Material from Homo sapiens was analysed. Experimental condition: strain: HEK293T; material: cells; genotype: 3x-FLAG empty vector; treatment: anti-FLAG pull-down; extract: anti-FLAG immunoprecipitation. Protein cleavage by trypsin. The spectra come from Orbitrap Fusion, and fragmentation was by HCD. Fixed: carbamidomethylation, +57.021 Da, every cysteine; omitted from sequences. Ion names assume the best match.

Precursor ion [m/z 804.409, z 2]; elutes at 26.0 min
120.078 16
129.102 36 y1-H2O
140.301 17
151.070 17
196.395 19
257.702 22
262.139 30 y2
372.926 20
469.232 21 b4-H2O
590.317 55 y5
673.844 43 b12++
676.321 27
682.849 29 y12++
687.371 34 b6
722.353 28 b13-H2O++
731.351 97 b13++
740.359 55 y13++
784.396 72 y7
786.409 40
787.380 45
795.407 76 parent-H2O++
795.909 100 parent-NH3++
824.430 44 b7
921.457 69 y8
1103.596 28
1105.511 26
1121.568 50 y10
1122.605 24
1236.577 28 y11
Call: KDKDSIHGHSQLDK, firm, 99%
Chemical formula: C67H110N22O24
Monoisotopic mass: 1606.8063 Da
Bonds covered: 9 of 13
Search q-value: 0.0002
From protein: OTU domain-containing protein 4 (OTUD4, Q01804)
Protein's organism: Homo sapiens
Precursor neutral mass: 1606.803 Da
Residues whose order the peaks leave open: S5-I6, G8-H9, S10-L12